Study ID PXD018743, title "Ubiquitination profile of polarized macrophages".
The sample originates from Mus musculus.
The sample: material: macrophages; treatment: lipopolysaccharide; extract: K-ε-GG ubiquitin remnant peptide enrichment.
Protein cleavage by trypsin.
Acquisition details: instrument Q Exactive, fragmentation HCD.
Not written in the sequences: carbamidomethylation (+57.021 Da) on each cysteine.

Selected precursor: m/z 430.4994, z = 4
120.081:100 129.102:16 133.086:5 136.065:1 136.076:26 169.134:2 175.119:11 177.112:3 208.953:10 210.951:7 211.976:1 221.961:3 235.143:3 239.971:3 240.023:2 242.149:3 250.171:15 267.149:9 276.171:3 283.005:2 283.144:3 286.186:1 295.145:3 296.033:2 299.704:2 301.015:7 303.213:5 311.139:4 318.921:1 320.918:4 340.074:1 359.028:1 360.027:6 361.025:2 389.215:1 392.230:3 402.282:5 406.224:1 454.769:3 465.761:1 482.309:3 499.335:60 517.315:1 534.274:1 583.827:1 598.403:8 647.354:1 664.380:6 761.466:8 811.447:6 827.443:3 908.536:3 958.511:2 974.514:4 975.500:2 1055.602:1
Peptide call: FFKLQFFYVPVKR
Probability correct: 99%
PTMs: none
Calculated monoisotopic mass: 1717.9708 Da
Matched intensity: 75%
Backbone bonds with an ion: 9 of 12
From protein: Phosphoinositide 3-kinase regulatory subunit 5 (Pik3r5, Q5SW28)
Protein positions: 544-556
Observed mass: 1717.968 Da
Peaks accounted for: 175.119 = y(1), 303.213 = y(2), 402.282 = y(3), 499.335 = y(4), 250.171 = y(4)++, 598.403 = y(5), 299.704 = y(5)++, 761.466 = y(6), 908.536 = y(7), 454.769 = y(7)++, 1055.602 = y(8), 295.145 = b(2), 664.380 = b(5), 811.447 = b(6), 406.224 = b(6)++, 958.511 = b(7), 286.186 = y(2)-NH3, 482.309 = y(4)-NH3, 583.827 = y(9)-NH3++, 647.354 = b(5)-NH3, 267.149 = a(2), 242.149 = int. LQ, 276.171 = int. FK, 283.144 = int. FY-CO, 311.139 = int. FY, 389.215 = int. LQF, 517.315 = int. FKLQ, 120.081 = Imm-F, 136.076 = Imm-Y